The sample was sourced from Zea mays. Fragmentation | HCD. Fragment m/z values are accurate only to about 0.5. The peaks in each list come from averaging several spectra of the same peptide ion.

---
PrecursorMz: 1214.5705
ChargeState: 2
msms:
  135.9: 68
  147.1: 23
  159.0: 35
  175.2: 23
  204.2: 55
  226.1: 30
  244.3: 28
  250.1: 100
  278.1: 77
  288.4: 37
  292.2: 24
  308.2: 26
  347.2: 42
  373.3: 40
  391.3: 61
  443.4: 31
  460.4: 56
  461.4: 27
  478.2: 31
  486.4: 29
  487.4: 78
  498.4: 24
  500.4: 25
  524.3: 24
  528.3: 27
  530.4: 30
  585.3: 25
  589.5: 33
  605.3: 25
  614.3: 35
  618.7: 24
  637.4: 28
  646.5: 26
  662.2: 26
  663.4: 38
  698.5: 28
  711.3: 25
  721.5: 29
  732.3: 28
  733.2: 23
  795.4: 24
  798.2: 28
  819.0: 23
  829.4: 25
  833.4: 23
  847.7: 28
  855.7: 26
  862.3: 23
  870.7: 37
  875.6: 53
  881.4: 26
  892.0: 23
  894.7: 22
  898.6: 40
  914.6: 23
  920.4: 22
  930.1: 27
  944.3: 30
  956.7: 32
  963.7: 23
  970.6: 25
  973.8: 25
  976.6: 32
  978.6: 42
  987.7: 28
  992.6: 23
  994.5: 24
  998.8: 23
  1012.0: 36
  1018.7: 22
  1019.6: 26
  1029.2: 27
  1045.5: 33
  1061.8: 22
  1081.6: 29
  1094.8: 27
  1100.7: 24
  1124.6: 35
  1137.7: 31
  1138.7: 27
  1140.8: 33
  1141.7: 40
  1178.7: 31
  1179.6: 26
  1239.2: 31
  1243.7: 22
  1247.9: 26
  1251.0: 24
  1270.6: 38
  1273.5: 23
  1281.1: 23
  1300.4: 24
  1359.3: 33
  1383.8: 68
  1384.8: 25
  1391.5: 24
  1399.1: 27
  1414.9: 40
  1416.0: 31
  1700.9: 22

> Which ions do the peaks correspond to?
[(147.1, "y(1)"), (347.2, "y(3)"), (460.4, "y(4)"), (589.5, "y(5)"), (898.6, "y(8)"), (1141.7, "y(10)"), (1270.6, "y(11)"), (1383.8, "y(12)"), (894.7, "y(16)++"), (1019.6, "y(18)++"), (278.1, "b(2)"), (391.3, "b(3)"), (478.2, "b(4)"), (698.5, "b(6)"), (1045.5, "b(9)"), (994.5, "y(9)-H2O"), (373.3, "b(3)-H2O"), (914.6, "b(8)-H2O"), (250.1, "a(2)"), (135.9, "Y immonium"), (1384.8, "y(12) isotope")]

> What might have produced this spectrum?
NYISYGM(ox)SLLEENGHDEISIK (prob. 99%)

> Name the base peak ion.
m/z 250.1 is due to a(2), that is, the first 2 residues (NY), charge 1+, minus CO.